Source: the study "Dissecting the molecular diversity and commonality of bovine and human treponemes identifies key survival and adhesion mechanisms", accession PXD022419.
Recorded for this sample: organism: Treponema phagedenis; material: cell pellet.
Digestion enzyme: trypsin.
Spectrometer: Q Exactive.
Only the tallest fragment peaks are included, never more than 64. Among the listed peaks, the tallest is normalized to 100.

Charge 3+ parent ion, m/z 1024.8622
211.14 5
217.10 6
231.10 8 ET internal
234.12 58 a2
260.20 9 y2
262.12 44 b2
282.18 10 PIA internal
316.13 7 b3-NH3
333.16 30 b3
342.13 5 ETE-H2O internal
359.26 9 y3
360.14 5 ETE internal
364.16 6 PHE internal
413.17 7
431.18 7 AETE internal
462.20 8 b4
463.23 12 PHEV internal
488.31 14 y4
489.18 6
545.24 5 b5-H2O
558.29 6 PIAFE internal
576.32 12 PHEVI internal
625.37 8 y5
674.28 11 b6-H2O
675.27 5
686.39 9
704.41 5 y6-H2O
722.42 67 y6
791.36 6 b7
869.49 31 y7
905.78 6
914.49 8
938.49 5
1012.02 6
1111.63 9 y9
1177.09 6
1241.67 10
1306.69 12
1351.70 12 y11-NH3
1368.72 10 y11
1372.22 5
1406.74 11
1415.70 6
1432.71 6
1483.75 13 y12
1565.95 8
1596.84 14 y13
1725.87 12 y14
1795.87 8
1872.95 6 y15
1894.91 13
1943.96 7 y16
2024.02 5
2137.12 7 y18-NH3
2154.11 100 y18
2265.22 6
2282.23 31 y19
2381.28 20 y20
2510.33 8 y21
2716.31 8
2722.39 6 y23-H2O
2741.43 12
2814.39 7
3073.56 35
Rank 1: NFAETEVKPIAFELDQENKFPHEVIK (confidence 99%)
Modified residues: none | Molecular formula: C141H214N34O43 | Calculated mass: 3071.5604 Da | Precursor mass error: +1.4 ppm | Bond coverage: 20 of 25